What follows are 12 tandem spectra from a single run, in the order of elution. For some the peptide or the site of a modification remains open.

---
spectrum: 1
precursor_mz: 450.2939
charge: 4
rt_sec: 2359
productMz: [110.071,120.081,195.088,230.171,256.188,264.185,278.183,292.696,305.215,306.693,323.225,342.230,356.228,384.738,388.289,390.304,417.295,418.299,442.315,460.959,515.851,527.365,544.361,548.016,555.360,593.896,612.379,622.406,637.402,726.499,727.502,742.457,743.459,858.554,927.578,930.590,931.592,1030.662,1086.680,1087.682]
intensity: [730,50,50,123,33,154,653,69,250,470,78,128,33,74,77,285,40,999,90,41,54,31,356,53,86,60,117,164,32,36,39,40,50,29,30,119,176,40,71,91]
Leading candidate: (tmtpro)-IHGVGFK(tmtpro)K(tmtpro)
Confidence: very strong, 99%
Error: +1.0 ppm | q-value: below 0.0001 | Observed mass: 1797.146 Da
Interpreted peaks:
418.299 b_1
110.071 H immonium
278.183 b_2^2
306.693 b_3^2
544.361 y_4^2
390.304 a_1
305.215 intact tag
622.406 y_6^2
612.379 b_3
442.315 y_2^2
555.360 b_2
384.738 b_5^2
593.896 y_5^2
515.851 y_3^2
120.081 F immonium
195.088 int(HG)
460.959 y_7^3
356.228 b_4^2
637.402 int(GFK(tmtpro))
527.365 a_2

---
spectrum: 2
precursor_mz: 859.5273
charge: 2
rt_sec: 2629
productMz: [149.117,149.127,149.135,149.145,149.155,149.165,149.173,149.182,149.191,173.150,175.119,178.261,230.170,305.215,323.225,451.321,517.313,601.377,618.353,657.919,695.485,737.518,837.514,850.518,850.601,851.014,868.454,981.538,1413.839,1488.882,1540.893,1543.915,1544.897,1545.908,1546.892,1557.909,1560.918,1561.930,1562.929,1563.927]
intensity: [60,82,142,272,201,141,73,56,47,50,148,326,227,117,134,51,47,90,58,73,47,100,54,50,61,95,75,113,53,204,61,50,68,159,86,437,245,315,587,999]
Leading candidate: (tmtpro)-K(tmtpro)IYSTLAGTR
Confidence: very strong, 99%
Error: +1.0 ppm | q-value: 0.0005 | Observed mass: 1717.040 Da
Interpreted peaks:
175.119 y_1
305.215 intact tag
981.538 y_9
737.518 b_1
851.014 precursor-NH3^2
601.377 b_5^2
868.454 y_8
657.919 b_6^2
850.601 b_2
618.353 y_6
850.518 precursor-H2O^2
517.313 y_5

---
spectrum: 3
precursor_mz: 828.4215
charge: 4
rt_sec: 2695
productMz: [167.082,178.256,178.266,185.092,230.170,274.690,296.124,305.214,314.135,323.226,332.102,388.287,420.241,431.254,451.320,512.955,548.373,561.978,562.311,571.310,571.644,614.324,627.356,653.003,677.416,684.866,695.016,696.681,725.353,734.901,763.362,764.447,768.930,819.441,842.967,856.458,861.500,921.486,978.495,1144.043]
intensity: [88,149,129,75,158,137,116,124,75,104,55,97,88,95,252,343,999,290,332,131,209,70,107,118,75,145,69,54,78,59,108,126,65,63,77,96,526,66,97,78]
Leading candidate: (tmtpro)-DSAQK(tmtpro)DDM(ox)IFEDC(cam)GNVPSEPK(tmtpro)
Confidence: strong, 90%
Error: +7.7 ppm | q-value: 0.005 | Observed mass: 3309.657 Da
Interpreted peaks:
548.373 y_2
861.500 y_5
451.320 y_1
684.866 b_7^2
274.690 y_2^2
764.447 y_4
305.214 intact tag
296.124 int(PSE-H2O)
627.356 b_6^2
431.254 y_5^2
420.241 b_1
167.082 int(PS-H2O)
185.092 int(PS)
314.135 int(PSE)
677.416 y_3
332.102 int(C(cam)GN)

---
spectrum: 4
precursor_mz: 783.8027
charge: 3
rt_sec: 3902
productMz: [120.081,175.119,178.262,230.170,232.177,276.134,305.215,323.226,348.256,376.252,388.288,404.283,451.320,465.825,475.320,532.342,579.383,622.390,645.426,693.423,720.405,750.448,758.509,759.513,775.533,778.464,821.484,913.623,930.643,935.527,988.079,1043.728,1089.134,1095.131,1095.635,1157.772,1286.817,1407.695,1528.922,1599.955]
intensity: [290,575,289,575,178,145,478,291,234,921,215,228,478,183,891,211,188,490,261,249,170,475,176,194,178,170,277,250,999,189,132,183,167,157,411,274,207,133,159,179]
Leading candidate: (tmtpro)-AVFQANQENLPILK(tmtpro)R
Confidence: very strong, 99%
Error: +1.6 ppm | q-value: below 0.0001 | Observed mass: 2348.386 Da
Interpreted peaks:
930.643 y_5
376.252 b_1
475.320 b_2
175.119 y_1
622.390 b_3
305.215 intact tag
750.448 b_4
120.081 F immonium
821.484 b_5
1157.772 y_7
913.623 y_5-NH3
348.256 a_1
1286.817 y_8
935.527 b_6
579.383 y_7^2
465.825 y_5^2
1043.728 y_6
1599.955 y_11
1528.922 y_10
276.134 int(FQ)

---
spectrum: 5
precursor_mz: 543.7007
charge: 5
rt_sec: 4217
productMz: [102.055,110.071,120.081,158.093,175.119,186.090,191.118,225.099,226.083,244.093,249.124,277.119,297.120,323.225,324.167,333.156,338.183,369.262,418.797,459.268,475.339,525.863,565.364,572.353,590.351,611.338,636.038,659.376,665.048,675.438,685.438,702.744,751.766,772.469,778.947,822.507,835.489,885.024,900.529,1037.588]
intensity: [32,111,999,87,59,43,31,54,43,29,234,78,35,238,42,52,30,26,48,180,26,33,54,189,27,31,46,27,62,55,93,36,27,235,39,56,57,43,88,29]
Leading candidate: (tmtpro)-FENAFLSHVISQHQSLLGNIR
Confidence: strong, 90%
Error: +1.7 ppm | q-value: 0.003 | Observed mass: 2713.467 Da
Interpreted peaks:
120.081 F immonium
772.469 y_7
572.353 y_5
459.268 y_4
110.071 H immonium
685.438 y_6
900.529 y_8
158.093 y_1-NH3
175.119 y_1
225.099 int(SH)
333.156 int(NAF)
186.090 int(NA)
226.083 int(EN-H2O)
324.167 int(SHV)
102.055 E immonium
338.183 int(LSH)
244.093 int(EN)
1037.588 y_9

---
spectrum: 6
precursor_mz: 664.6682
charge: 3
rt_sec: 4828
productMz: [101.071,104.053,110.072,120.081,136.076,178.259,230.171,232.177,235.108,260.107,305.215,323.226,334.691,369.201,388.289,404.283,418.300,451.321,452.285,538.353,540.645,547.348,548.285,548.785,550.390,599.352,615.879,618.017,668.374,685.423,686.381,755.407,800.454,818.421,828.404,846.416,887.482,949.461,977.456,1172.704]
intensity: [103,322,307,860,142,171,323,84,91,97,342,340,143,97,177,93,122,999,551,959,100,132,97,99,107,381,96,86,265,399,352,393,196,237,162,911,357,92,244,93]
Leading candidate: (tmtpro)-FFSC(cam)MQSDFSK(tmtpro)
Confidence: very strong, 99%
Error: +2.5 ppm | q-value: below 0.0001 | Observed mass: 1990.983 Da
Interpreted peaks:
451.321 y_1
538.353 y_2
846.416 b_4
120.081 F immonium
452.285 b_1
685.423 y_3
599.352 b_2
887.482 y_5
686.381 b_3
305.215 intact tag
104.053 M immonium
668.374 b_3-H2O
977.456 b_5
818.421 a_4
800.454 y_4
828.404 b_4-H2O
101.071 Q immonium
260.107 int(MQ)
949.461 a_5
235.108 int(FS)

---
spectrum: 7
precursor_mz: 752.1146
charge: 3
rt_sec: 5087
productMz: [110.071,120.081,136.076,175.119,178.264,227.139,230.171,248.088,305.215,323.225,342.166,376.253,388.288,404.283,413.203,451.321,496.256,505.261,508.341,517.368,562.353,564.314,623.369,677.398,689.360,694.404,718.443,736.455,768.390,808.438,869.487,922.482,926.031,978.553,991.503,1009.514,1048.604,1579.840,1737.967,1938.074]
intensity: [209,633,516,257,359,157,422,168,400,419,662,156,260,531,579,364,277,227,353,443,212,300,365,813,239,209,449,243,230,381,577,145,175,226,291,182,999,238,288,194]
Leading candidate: (tmtpro)-VIPELNGK(tmtpro)LTGMAFR
Confidence: weak, 60%
Observed mass: 2253.322 Da
Interpreted peaks:
120.081 F immonium
869.487 y_13^2
404.283 b_1
517.368 b_2
305.215 intact tag
1737.967 y_13
175.119 y_1
926.031 y_14^2

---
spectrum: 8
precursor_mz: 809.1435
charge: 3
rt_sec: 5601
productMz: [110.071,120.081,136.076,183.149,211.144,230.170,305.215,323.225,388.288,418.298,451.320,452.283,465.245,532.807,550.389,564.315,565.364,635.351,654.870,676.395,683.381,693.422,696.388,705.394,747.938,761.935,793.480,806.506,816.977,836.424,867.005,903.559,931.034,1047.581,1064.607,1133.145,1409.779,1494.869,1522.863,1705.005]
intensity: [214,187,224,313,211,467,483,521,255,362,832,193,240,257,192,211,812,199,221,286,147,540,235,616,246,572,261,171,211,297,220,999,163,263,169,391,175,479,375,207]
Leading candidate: (tmtpro)-LFLDRDLMTLPIQNK(tmtpro)
Confidence: very strong, 99%
Error: +1.1 ppm | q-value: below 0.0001 | Observed mass: 2424.409 Da
Interpreted peaks:
903.559 y_5
451.320 y_1
565.364 b_2
705.394 b_9^2
761.935 b_10^2
693.422 y_3
305.215 intact tag
1494.869 a_10
1522.863 b_10
418.298 b_1
183.149 int(LP-CO)
676.395 y_3-NH3
1047.581 b_6-NH3
793.480 b_4
532.807 b_6^2
696.388 b_9-H2O^2
654.870 b_8^2
867.005 b_12^2
211.144 int(LP)
816.977 y_11^2
452.283 y_5^2
120.081 F immonium
1409.779 b_9
806.506 y_4
1064.607 b_6
931.034 b_13^2

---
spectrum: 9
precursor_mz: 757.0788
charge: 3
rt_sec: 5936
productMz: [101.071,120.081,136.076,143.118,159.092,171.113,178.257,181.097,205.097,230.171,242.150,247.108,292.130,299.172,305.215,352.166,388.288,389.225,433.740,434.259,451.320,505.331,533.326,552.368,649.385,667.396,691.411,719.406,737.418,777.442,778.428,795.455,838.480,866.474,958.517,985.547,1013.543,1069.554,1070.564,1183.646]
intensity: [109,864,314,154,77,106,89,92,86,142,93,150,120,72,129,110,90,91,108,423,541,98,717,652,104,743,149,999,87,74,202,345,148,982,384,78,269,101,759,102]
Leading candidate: (tmtpro)-EVWFFGLQYQDTK(tmtpro)
Confidence: very strong, 99%
Error: +3.1 ppm | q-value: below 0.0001 | Observed mass: 2268.215 Da
Interpreted peaks:
719.406 b_3
866.474 b_4
120.081 F immonium
1070.564 b_6
667.396 y_3
533.326 b_2
552.368 y_2
451.320 y_1
434.259 b_1
958.517 y_5
795.455 y_4
136.076 Y immonium
1013.543 b_5
778.428 y_4-NH3
143.118 int(GL-CO)
691.411 a_3
838.480 a_4
305.215 intact tag
292.130 int(QY)
352.166 int(FFG)
101.071 Q immonium
171.113 int(GL)
649.385 y_3-H2O
1183.646 b_7
1069.554 y_6-NH3
505.331 a_2
242.150 int(LQ)
389.225 y_4-H2O^2
205.097 int(FG)
985.547 a_5
159.092 W immonium
777.442 y_4-H2O
299.172 int(GLQ)

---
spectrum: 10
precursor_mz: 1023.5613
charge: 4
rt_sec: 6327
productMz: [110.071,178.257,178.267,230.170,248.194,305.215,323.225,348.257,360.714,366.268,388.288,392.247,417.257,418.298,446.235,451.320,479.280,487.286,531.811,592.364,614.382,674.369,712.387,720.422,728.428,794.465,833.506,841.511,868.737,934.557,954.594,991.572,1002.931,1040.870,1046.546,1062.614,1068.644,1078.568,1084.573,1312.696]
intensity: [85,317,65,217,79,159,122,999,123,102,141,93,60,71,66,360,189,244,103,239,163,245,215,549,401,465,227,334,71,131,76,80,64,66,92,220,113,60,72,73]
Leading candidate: (tmtpro)-SSIQITGALEDQMNQLK(tmtpro)QYEHNIINYK(tmtpro)
Confidence: very strong, 99%
Error: +4.4 ppm | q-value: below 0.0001 | Observed mass: 4090.216 Da
Interpreted peaks:
720.422 b_4
728.428 y_3
451.320 y_1
841.511 y_4
592.364 b_3
833.506 b_5
1062.614 b_8
479.280 b_2
614.382 y_2
305.215 intact tag
934.557 b_6
1068.644 y_6
392.247 b_1
1046.546 b_22^3
110.071 H immonium
991.572 b_7
954.594 y_5

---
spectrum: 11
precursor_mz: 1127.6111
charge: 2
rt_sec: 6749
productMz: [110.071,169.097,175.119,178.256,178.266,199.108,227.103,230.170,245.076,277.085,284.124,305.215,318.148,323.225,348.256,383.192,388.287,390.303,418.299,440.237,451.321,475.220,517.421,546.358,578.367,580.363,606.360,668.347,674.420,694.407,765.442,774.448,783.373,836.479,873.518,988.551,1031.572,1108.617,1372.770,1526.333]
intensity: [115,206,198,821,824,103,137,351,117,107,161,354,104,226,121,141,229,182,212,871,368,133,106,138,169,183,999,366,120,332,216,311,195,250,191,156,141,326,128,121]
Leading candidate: (tmtpro)-LQQELDDLLVDLDHQR
Confidence: very strong, 99%
Error: +6.7 ppm | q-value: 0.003 | Observed mass: 2253.208 Da
Interpreted peaks:
440.237 y_3
668.347 y_5
305.215 intact tag
1108.617 y_9
418.299 b_1
175.119 y_1
783.373 y_6
390.303 a_1
1031.572 b_6
546.358 b_2
1372.770 b_9
674.420 b_3
110.071 H immonium

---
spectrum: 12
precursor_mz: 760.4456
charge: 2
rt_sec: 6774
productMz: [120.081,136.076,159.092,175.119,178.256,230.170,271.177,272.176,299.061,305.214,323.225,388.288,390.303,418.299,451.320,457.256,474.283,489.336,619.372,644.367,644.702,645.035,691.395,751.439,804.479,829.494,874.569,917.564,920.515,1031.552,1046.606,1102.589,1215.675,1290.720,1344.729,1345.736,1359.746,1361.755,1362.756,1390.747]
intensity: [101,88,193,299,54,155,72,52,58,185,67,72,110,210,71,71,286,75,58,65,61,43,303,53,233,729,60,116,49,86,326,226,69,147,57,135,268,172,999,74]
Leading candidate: (tmtpro)-LASDLLEWIR
Confidence: very strong, 99%
Error: +2.4 ppm | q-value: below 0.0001 | Observed mass: 1518.877 Da
Interpreted peaks:
829.494 y_6
1046.606 b_7
691.395 b_4
175.119 y_1
474.283 y_3
804.479 b_5
1102.589 y_9
418.299 b_1
159.092 W immonium
305.214 intact tag
917.564 b_6
390.303 a_1
1031.552 y_8
489.336 b_2
271.177 y_2-NH3
457.256 y_3-NH3
751.439 precursor-H2O^2

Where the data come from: The sample under study is from Mus musculus. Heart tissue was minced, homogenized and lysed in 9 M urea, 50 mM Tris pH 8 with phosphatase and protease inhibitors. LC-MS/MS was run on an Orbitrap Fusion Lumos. Experimental condition: material: heart. The sample was digested using trypsin. Data were collected with HCD fragmentation on Orbitrap Fusion Lumos.